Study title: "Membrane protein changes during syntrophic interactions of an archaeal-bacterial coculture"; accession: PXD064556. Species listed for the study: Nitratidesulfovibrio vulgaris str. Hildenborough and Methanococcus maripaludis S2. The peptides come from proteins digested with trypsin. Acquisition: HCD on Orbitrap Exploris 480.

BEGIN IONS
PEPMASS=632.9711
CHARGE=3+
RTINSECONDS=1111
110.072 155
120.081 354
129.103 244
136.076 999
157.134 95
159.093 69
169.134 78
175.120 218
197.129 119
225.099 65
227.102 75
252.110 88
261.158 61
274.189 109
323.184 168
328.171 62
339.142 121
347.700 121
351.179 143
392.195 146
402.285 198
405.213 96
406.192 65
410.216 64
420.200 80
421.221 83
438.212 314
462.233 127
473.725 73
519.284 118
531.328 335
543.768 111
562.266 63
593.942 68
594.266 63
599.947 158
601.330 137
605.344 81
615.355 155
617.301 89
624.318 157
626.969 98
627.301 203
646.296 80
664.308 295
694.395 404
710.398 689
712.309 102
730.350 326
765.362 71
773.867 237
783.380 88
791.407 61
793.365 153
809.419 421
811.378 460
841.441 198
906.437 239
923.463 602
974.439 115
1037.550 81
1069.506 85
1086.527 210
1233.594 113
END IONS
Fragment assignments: 175.120 (y1); 274.189 (y2); 402.285 (y3); 531.328 (y4); 694.395 (y5); 347.700 (y5 2+); 809.419 (y6); 405.213 (y6 2+); 923.463 (y7); 462.233 (y7 2+); 1086.527 (y8); 543.768 (y8 2+); 1233.594 (y9); 617.301 (y9 2+); 730.350 (y11 2+); 773.867 (y12 2+); 599.947 (y15 3+); 351.179 (b4); 438.212 (b5); 664.308 (b7); 811.378 (b8); 406.192 (b8 2+); 974.439 (b9); 791.407 (y6-H2O); 906.437 (y7-NH3); 1069.506 (y8-NH3); 420.200 (b5-H2O); 646.296 (b7-H2O); 793.365 (b8-H2O); 129.103 (a2); 323.184 (a4); 410.216 (a5); 783.380 (a8); 626.969 (precursor-H2O 3+); 627.301 (precursor-NH3 3+); 225.099 (int(HS)); 227.102 (int(PE)); 252.110 (int(GGH)); 339.142 (int(GGHS)); 110.072 (imm. H); 120.081 (imm. F); 136.076 (imm. Y)
Putative peptide: VGGHSPEFYNDYEKVR [99%]
Mods: none
Formula: C85H121N23O27
Monoisotopic mass: 1895.8802 Da
Precursor error: +5.9 ppm
Bond coverage: 12 of 15
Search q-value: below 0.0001
Species: Nitratidesulfovibrio vulgaris
Neutral mass: 1895.891 Da